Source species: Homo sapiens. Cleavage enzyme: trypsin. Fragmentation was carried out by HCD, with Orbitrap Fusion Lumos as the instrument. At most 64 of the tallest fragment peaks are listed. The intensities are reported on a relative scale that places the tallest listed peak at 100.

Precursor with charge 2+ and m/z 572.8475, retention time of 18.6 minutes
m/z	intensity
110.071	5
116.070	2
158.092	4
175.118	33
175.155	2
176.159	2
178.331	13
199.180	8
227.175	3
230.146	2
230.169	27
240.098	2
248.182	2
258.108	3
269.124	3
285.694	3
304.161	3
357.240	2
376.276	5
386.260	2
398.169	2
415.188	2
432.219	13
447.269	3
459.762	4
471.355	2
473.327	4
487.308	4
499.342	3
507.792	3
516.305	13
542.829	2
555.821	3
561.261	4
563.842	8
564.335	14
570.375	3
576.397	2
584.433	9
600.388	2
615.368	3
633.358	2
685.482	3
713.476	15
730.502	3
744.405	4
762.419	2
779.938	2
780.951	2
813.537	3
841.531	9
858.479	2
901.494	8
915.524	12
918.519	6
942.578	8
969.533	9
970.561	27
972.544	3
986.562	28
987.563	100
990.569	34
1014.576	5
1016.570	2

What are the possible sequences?
ILK(+229.16)EQER [98%]

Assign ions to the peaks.
175.118 -> y1, 304.161 -> y2, 432.219 -> y3, 561.261 -> y4, 918.519 -> y5, 459.762 -> y5^2, 516.305 -> y6^2, 227.175 -> b2, 584.433 -> b3, 713.476 -> b4, 357.240 -> b4^2, 841.531 -> b5, 158.092 -> y1-NH3, 415.188 -> y3-NH3, 901.494 -> y5-NH3, 1014.576 -> y6-NH3, 507.792 -> y6-NH3^2, 199.180 -> a2, 685.482 -> a4, 813.537 -> a5, 563.842 -> precursor-H2O^2, 564.335 -> precursor-NH3^2, 600.388 -> int(LK(+229.16)E), 615.368 -> int(K(+229.16)EQ), 744.405 -> int(K(+229.16)EQE), 230.169 -> intact tag

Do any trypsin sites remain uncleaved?
The chain stayed uncut after K3, which makes 1.

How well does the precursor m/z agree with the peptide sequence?
m/z (calc) = 572.8480; error = -0.9 ppm.

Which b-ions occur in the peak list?
b2, b3, b4 and b5.

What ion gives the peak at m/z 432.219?
m/z 432.219 = y3; the last 3 residues (QER), charge 1+.